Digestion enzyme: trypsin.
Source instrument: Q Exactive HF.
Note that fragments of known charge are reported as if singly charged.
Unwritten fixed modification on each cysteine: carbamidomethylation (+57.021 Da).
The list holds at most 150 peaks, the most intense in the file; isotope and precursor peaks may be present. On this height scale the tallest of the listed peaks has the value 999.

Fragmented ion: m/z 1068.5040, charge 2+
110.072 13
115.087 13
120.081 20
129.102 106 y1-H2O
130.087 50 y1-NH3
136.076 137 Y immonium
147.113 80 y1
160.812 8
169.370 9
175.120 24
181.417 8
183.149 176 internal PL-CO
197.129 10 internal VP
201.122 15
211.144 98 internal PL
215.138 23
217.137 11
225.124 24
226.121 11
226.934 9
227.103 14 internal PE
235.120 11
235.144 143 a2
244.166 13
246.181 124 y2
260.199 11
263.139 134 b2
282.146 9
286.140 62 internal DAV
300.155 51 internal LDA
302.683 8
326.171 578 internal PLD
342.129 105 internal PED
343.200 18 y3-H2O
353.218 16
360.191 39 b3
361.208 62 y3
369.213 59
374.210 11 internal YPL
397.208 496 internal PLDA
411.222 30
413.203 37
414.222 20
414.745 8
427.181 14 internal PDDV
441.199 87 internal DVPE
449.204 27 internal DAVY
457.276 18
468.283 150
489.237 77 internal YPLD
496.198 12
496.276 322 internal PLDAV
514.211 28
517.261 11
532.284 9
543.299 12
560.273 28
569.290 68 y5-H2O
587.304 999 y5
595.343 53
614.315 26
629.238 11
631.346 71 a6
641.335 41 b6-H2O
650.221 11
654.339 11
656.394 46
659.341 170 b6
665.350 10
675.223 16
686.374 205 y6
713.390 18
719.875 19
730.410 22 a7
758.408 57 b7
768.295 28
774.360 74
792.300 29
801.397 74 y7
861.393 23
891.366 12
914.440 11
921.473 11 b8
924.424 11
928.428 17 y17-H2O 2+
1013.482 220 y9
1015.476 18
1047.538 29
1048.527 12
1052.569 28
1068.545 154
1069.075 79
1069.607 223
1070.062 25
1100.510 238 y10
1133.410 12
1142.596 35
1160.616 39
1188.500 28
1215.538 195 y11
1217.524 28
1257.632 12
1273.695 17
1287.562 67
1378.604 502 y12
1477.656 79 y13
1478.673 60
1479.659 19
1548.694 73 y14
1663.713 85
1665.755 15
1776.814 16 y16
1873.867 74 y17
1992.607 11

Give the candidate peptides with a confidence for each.
VYPLDAVYDSPDDVPEDVK [99%]

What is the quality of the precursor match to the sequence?
The m/z should be 1068.5046 in theory, so the error is -0.6 ppm.

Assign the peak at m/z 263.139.
The m/z 263.139 peak is b2, meaning the first 2 residues (VY), charge 1+.

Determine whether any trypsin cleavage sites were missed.
The peptide contains none.